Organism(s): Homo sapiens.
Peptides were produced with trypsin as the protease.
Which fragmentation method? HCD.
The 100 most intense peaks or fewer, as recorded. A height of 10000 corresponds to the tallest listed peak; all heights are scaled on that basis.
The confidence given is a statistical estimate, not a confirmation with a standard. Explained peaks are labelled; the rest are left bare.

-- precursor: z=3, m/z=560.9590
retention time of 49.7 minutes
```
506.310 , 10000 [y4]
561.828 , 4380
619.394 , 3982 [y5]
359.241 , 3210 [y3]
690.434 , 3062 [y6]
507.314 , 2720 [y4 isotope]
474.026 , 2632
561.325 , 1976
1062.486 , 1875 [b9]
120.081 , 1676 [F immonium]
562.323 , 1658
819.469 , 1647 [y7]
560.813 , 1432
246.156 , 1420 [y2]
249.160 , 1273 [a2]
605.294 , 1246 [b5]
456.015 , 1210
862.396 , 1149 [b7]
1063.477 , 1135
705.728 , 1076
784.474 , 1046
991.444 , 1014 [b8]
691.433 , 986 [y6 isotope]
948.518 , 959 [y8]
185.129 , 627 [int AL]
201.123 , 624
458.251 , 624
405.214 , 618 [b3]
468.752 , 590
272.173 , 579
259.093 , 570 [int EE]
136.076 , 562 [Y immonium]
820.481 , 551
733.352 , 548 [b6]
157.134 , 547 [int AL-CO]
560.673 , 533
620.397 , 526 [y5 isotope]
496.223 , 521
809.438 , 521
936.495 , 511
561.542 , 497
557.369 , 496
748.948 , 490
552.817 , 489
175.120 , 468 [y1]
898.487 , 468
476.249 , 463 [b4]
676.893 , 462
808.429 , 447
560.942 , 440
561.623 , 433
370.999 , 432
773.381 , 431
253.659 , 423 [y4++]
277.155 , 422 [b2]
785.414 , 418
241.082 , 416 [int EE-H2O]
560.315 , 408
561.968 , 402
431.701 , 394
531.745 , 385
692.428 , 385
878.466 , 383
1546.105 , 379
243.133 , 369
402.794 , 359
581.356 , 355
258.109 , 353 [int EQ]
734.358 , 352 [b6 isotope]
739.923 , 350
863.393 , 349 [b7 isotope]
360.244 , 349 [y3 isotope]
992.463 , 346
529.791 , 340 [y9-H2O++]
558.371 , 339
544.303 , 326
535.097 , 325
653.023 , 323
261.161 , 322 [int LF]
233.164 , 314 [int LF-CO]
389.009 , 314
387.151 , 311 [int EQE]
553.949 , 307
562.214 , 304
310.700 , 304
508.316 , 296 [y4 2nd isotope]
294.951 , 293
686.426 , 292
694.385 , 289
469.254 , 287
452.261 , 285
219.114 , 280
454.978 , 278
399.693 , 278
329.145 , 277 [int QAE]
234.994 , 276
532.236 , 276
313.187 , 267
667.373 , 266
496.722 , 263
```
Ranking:
* LYQAEQEEALFIAR [0.99]
Elemental formula: C76H117N19O24 | Calculated monoisotopic mass: 1679.8519 Da | Precursor mass error: +2.0 ppm | Explained intensity: 55% | Bond coverage: 12 of 13 | Protein match: UDP-GalNAc:beta-1,3-N-acetylgalactosaminyltransferase 2 (B3GALNT2, Q8NCR0) | Species: Homo sapiens | Observed mass: 1679.855 Da | Order not shown by the fragments: L1-Y2